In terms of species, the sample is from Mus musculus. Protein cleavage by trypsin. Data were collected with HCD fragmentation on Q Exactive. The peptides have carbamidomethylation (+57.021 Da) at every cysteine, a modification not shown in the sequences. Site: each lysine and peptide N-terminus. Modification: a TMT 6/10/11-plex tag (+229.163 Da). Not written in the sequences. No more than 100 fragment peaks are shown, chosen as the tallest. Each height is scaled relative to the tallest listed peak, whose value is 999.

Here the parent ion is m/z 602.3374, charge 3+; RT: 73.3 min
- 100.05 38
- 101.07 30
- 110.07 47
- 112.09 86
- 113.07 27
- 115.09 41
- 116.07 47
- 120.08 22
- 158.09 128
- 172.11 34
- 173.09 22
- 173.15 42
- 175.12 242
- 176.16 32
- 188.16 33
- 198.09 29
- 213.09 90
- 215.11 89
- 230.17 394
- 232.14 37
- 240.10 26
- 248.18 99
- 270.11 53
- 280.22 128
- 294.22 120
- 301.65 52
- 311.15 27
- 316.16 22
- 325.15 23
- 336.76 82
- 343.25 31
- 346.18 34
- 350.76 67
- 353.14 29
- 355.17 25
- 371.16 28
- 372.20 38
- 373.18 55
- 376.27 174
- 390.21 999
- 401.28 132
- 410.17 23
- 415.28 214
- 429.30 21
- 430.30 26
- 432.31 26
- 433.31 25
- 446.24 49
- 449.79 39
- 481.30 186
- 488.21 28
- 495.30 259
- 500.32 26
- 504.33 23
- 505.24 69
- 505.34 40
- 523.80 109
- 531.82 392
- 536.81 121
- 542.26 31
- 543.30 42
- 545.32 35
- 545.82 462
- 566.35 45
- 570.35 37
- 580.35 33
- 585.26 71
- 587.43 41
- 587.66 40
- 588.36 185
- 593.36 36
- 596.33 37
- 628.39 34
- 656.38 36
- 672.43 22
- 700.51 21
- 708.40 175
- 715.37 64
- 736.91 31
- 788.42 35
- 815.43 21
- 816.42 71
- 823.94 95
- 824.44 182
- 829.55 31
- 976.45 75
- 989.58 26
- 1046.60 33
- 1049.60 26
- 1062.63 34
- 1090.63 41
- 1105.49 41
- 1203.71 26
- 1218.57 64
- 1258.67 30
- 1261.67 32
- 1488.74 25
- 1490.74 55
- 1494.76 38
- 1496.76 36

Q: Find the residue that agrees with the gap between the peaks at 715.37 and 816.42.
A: That is a gap of 101.05, so it matches threonine (T) (residue mass 101.05).

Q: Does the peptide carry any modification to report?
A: No modifications to list.

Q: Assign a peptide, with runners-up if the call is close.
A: KLECTLPDGTGR - 0.99

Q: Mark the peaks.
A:
y1	175.12
y2	232.14
y4	390.21
y5	505.24
y6(2+)	301.65
y7	715.37
y8	816.42
y9	976.45
y10	1105.49
y11	1218.57
b1	587.43
b1(2+)	294.22
b2	700.51
b2(2+)	350.76
b3	829.55
b3(2+)	415.28
b4	989.58
b4(2+)	495.30
b5	1090.63
b5(2+)	545.82
b6	1203.71
b8(2+)	708.40
b9(2+)	736.91
y1-NH3	158.09
y2-NH3	215.11
y3-NH3	316.16
y4-H2O	372.20
y4-NH3	373.18
y5-NH3	488.21
y6-NH3	585.26
b5-H2O(2+)	536.81
b6-H2O(2+)	593.36
a5	1062.63
precursor-H2O(3+)	596.33
internal PD	213.09
internal PDG	270.11
internal PDGT	371.16
immonium R-NH3	112.09
intact tag	230.17

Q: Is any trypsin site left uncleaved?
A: 1 in total, after K1.

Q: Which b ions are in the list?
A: b1, b2, b3, b4, b5, b6, b8 and b9.

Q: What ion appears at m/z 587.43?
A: m/z 587.43 represents b1, namely the first residue (K), charge 1+.

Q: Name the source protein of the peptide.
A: Nidogen-2 (Nid2, O88322), residues 1325 to 1336 (other genes whose proteins hold it: 1).